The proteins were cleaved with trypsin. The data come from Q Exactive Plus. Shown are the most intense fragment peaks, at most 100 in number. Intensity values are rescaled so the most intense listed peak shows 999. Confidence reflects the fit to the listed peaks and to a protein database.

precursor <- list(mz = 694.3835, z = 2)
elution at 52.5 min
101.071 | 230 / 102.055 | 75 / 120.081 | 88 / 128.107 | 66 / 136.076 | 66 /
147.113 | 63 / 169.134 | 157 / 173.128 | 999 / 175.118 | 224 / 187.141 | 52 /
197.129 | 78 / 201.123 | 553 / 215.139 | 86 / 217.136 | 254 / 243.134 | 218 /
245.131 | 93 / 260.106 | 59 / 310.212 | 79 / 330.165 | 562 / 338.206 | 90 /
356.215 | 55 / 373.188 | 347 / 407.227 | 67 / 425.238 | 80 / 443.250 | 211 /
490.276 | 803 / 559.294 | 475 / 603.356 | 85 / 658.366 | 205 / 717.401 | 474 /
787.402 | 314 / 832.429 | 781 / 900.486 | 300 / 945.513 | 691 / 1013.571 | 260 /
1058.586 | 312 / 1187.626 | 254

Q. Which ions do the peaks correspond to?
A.
175.118,y1 +R
490.276,y4 +PAF
603.356,y5 +L
717.401,y6 +N
832.429,y7 +D
945.513,y8 +L
1058.586,y9 +L
1187.626,y10 +E
201.123,b2 +SI
330.165,b3 +E
443.250,b4 +L
425.238,b4-H2O
173.128,a2
215.139,internal IE-CO
243.134,internal IE
338.206,internal IEL-H2O
356.215,internal IEL
102.055,immonium E
120.081,immonium F

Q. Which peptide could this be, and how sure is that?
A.
  SIELLDNLPAFR (confidence 99%)
Apparently also in the isolation window: IMQLLEVPWTR [z=2] - b2 245.131, b3 373.188, y4 559.294, y5 658.366, y7 900.486, y8 1013.571